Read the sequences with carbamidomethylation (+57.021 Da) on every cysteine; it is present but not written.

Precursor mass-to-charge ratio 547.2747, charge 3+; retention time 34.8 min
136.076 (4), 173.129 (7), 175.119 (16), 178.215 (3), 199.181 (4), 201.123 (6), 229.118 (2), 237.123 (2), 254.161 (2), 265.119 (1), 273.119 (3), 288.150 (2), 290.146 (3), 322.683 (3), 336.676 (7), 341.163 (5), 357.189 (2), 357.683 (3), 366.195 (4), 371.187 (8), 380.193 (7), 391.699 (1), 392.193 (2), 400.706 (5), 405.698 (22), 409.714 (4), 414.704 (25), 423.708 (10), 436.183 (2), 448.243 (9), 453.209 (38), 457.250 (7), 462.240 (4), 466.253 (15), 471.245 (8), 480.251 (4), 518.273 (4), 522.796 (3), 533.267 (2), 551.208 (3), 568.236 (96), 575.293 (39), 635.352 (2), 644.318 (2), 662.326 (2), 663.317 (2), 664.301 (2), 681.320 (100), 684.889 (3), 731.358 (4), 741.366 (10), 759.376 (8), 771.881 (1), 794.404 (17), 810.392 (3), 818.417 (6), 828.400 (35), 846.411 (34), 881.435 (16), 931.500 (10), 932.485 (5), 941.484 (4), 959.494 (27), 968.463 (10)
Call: PRTYGPSSLLDYDR (secure)
Modified residues: none | Precursor error: +1.3 ppm | Measured neutral mass: 1638.802 Da
Annotation:
175.119 → y1+
290.146 → y2+
453.209 → y3+
568.236 → y4+
681.320 → y5+
341.163 → y5++
794.404 → y6+
881.435 → y7+
968.463 → y8+
533.267 → y9++
771.881 → y13++
254.161 → b2+
518.273 → b4+
575.293 → b5+
288.150 → b5++
336.676 → b6++
759.376 → b7+
380.193 → b7++
846.411 → b8+
423.708 → b8++
959.494 → b9+
480.251 → b9++
273.119 → y2-NH3+
436.183 → y3-NH3+
551.208 → y4-NH3+
741.366 → b7-H2O+
371.187 → b7-H2O++
828.400 → b8-H2O+
414.704 → b8-H2O++
941.484 → b9-H2O+
471.245 → b9-H2O++
818.417 → a8+
931.500 → a9+
173.129 → internal SL-CO
201.123 → internal SL
229.118 → internal LD
237.123 → internal TY-CO
265.119 → internal TY
136.076 → imm Y

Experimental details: Sample details: run type: standard; material: synthetic tryptic peptide pool. MS2 spectra: HCD, acquired on Orbitrap Fusion ETD. Source: synthetic peptides.